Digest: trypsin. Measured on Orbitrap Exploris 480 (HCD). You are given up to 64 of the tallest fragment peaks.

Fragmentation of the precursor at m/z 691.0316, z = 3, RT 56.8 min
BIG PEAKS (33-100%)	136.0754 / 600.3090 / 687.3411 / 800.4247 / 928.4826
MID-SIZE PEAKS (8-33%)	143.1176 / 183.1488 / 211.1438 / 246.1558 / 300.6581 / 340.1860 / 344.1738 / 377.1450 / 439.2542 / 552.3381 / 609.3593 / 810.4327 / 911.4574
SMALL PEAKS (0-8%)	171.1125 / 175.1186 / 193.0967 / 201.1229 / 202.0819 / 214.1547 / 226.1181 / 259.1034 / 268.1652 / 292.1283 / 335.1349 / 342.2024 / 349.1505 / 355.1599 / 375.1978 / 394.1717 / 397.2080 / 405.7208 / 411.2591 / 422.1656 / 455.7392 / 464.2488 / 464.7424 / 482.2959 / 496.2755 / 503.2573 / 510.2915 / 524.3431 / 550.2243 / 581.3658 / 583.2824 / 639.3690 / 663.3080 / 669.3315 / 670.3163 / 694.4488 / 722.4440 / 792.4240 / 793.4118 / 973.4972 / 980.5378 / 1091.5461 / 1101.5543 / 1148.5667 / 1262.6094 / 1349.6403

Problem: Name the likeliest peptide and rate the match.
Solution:
1. GLPLEVISNGYQISPQEAR - 99%

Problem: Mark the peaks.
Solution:
136.0754	imm. Y
143.1176	a2
171.1125	b2
175.1186	y1
183.1488	int. LP-CO
201.1229	int. IS
202.0819	int. SN
211.1438	int. LP
226.1181	int. PQ
246.1558	y2
259.1034	int. SNG
268.1652	b3
292.1283	int. YQ
300.6581	y5 2+
335.1349	int. NGY
340.1860	int. PLE
342.2024	int. LEV
344.1738	y6 2+
349.1505	int. GYQ
355.1599	int. PQE
375.1978	y3
422.1656	int. SNGY
439.2542	int. PLEV
455.7392	y8-H2O 2+
464.7424	y8 2+
482.2959	a5
503.2573	y4
510.2915	b5
552.3381	int. PLEVI
581.3658	a6
583.2824	y5-NH3
600.3090	y5
609.3593	b6
639.3690	int. PLEVIS
669.3315	y6-H2O
670.3163	y6-NH3
687.3411	y6
694.4488	a7
722.4440	b7
800.4247	y7
911.4574	y8-NH3
928.4826	y8
980.5378	b10
1091.5461	y9
1148.5667	y10
1262.6094	y11
1349.6403	y12

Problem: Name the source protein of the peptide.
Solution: Cruciferin CRU4 (CRU4, P33522, Brassica napus), residues 420 to 438; the same sequence is also encoded elsewhere (other genes: 3).

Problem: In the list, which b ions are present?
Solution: b2, b3, b5, b6, b7 and b10.

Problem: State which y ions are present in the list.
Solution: y1, y2, y3, y4, y5, y6, y7, y8, y9, y10, y11 and y12.

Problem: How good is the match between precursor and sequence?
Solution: The mass error is -0.8 ppm, as the calculated m/z is 691.0321.